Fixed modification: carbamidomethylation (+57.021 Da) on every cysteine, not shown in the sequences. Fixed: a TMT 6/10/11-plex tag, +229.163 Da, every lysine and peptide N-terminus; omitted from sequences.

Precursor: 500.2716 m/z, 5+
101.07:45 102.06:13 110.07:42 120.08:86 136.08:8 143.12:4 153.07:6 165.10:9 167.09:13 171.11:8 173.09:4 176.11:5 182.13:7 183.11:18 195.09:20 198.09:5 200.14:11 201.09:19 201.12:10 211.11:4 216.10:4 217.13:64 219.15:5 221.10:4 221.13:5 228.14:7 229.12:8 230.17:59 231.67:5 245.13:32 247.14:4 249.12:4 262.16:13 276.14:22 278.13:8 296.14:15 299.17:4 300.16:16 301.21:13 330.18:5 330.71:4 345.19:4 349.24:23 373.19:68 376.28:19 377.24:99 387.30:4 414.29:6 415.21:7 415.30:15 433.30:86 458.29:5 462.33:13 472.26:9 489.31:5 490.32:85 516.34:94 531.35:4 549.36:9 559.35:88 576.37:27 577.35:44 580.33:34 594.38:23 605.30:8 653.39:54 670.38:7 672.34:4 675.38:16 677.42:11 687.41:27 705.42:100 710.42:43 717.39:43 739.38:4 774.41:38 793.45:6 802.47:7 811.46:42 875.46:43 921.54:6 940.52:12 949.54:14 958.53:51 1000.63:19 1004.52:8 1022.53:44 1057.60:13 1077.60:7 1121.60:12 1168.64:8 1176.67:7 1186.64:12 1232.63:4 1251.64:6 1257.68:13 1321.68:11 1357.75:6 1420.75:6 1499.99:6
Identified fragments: 101.07 imm Q | 102.06 imm E | 110.07 imm H | 120.08 imm F | 143.12 VA-CO internal | 167.09 GH-CO internal | 171.11 VA internal | 173.09 AE-CO internal | 183.11 LS-H2O internal | 195.09 GH internal | 198.09 SQ-H2O internal | 200.14 QV-CO internal | 201.09 AE internal | 201.12 LS internal | 211.11 EV-H2O internal | 216.10 SQ internal | 217.13 PF-CO internal | 219.15 VF-CO internal | 221.13 FT-CO internal | 228.14 QV internal | 229.12 EV internal | 230.17 whole tag | 245.13 PF internal | 247.14 VF internal | 249.12 FT internal | 276.14 FQ internal | 278.13 TGH-H2O internal | 296.14 TGH internal | 299.17 QVA internal | 300.16 VAE internal | 349.24 a1 | 373.19 QPF internal | 376.28 y1 | 377.24 b1 | 433.30 y2 | 462.33 a2 | 472.26 PFQV internal | 490.32 b2 | 516.34 y3-CH4SO | 549.36 a3 | 559.35 b3-H2O | 577.35 b3 | 580.33 y3 | 653.39 y4-CH4SO | 672.34 PFQVAE internal | 677.42 a4 | 687.41 b4-H2O | 705.42 b4 | 710.42 y5-CH4SO | 717.39 y4 | 774.41 y5 | 802.47 b5 | 811.46 y6-CH4SO | 875.46 y6 | 921.54 a6 | 949.54 b6 | 958.53 y7-CH4SO | 1004.52 y16^2+ | 1022.53 y7 | 1057.60 y8-CH4SO | 1077.60 b7 | 1121.60 y8 | 1176.67 b8 | 1186.64 y9-CH4SO | 1232.63 y9-H2O | 1257.68 y10-CH4SO | 1321.68 y10 | 1420.75 y11
Proposed sequence: FLSQPFQVAEVFTGHM(ox)GK 0.99
Mods: oxidation on M16; Molecular formula: C110[13C]8H179N25[15N]2O30S; Monoisotopic mass: 2496.3241 Da; Backbone bonds with an ion: 16 of 17; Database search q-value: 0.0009; Measured neutral mass: 2496.322 Da; Residues the ladder does not order: A9-E10

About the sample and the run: The sample was prepared from Homo sapiens. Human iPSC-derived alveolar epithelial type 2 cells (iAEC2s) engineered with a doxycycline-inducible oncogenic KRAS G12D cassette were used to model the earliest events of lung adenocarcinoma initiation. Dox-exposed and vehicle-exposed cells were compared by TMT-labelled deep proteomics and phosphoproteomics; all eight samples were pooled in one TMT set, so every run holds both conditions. The sample: strain: iPSC line with NKX2-1 GFP and SFTPC tdTomato reporters; material: iPSC-derived alveolar epithelial type 2 cells; genotype: doxycycline-inducible KRAS G12D in AAVS1; extract: whole proteome; tmt mix: doxycycline vs vehicle. The protease used was trypsin. Mass spectrometer used: Q Exactive HF-X. These are deconvoluted peaks, so an ion of higher charge, the precursor included, can appear at its 1+ m/z.